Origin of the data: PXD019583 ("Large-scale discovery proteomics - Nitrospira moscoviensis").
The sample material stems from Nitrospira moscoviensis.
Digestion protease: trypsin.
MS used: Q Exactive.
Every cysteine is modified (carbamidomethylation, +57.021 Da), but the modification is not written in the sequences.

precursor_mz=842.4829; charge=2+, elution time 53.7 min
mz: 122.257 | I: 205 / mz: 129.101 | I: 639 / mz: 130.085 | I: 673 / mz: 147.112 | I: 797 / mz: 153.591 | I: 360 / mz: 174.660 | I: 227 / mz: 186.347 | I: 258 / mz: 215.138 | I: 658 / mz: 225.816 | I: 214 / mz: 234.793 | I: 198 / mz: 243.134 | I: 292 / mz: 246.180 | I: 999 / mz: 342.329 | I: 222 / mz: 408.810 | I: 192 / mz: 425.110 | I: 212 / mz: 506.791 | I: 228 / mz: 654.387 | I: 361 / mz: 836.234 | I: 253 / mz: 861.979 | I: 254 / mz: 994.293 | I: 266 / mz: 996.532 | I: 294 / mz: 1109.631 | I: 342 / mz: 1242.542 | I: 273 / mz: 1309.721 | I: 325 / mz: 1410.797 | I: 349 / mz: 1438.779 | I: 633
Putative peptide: EILAARPGSTIISEVK (confidence 0.90)
PTMs: none
Chemical formula: C74H130N20O24
Theoretical neutral mass: 1682.9567 Da
Assigned peaks: y1-H2O = 129.101 | y1-NH3 = 130.085 | y1 = 147.112 | a2 = 215.138 | b2 = 243.134 | y2 = 246.180 | y10-H2O^2+ = 506.791 | b6 = 654.387 | b10 = 996.532 | b11 = 1109.631 | b13 = 1309.721 | b14 = 1438.779